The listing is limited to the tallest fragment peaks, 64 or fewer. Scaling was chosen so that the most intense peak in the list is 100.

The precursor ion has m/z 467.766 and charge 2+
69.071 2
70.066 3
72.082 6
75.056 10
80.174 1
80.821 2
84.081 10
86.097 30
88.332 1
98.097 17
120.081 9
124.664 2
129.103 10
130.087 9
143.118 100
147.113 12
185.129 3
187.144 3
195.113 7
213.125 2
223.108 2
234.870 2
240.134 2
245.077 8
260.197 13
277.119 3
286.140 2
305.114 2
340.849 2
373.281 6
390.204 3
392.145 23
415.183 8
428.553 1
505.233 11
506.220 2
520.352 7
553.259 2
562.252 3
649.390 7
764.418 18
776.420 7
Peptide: EFVEGLLK, probability 0.99
Elemental formula: C44H71N9O13; Calculated monoisotopic mass: 933.5171 Da; Backbone bonds with an ion: 5 of 7; Measured neutral mass: 933.517 Da
Fragment annotation: 72.08: imm(V) | 84.08: imm(K-NH3) | 86.10: imm(L/I) | 120.08: imm(F) | 129.10: y1-H2O | 130.09: y1-NH3 | 147.11: y1 | 260.20: y2 | 277.12: b2 | 286.14: int. VEG | 373.28: y3 | 505.23: b4 | 562.25: b5

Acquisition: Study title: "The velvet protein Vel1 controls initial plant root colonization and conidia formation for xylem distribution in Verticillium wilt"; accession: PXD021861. Species: Verticillium dahliae JR2. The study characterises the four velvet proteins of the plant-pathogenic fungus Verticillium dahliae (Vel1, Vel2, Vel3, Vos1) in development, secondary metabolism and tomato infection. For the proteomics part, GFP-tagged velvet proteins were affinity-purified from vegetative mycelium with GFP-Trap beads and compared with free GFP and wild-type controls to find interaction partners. Sample details: strain: JR2; material: mycelium; medium: potato dextrose medium; time: 72 h growth; extract: GFP-Trap affinity pull-down. The protein sample was treated with trypsin for digestion. Instrument for these spectra: Q Exactive HF. These are deconvoluted peaks, so an ion of higher charge, the precursor included, can appear at its 1+ m/z.